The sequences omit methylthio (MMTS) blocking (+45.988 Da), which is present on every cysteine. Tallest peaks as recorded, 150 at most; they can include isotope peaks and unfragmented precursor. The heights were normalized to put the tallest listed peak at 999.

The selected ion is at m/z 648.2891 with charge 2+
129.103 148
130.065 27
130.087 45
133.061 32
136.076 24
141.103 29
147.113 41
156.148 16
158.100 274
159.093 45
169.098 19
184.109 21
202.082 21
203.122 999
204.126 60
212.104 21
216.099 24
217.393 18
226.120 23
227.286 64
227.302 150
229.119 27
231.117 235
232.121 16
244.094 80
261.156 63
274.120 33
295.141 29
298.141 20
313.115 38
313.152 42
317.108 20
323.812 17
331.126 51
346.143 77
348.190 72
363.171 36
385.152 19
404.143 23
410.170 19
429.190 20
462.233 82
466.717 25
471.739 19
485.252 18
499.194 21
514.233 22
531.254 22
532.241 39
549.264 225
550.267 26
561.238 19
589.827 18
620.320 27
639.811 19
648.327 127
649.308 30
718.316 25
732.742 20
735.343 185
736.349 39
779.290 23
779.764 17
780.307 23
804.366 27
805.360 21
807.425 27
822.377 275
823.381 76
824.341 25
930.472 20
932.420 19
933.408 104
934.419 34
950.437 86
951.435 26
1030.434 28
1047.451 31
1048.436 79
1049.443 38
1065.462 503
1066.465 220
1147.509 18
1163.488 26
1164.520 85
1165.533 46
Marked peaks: {"129.103": "y1-18", "130.087": "y1-17", "147.113": "y1", "159.093": "imm W", "202.082": "int. SN", "203.122": "a2", "204.126": "a2 iso1", "216.099": "int. QS", "231.117": "b2", "232.121": "b2 iso1", "244.094": "int. DQ", "261.156": "y2", "274.120": "int. SW", "313.115": "int. DQS-18", "331.126": "int. DQS", "346.143": "b3", "348.190": "y3", "462.233": "y4", "466.717": "y8-18^2+", "531.254": "y5-18", "532.241": "y5-17", "549.264": "y5", "550.267": "y5 iso1", "561.238": "b5", "718.316": "y6-17", "735.343": "y6", "736.349": "y6 iso1", "804.366": "y7-18", "822.377": "y7", "823.381": "y7 iso1", "932.420": "y8-18", "933.408": "y8-17", "934.419": "y8-17 iso1", "950.437": "y8", "951.435": "y8 iso1", "1047.451": "y9-18", "1048.436": "y9-17", "1049.443": "y9-17 iso1", "1065.462": "y9", "1066.465": "y9 iso1", "1147.509": "y10-17"}
Peptide: MVDQSWSNSNK
Conf.: 99%
Could also be: none in contention
Mods: none
Mass error: +1.9 ppm
Intensity explained: 72%
Order not shown by the fragments: M1-V2

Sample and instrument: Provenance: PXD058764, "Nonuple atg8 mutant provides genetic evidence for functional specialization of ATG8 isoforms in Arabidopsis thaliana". The sample was taken from Arabidopsis thaliana. The sample: strain: Col-0; material: seedlings, 7-day-old; extract: streptavidin pull-down of biotinylated proteins, on-bead trypsin digest. Enzyme: trypsin. Fragment spectra were generated by HCD and measured on Orbitrap Exploris 480.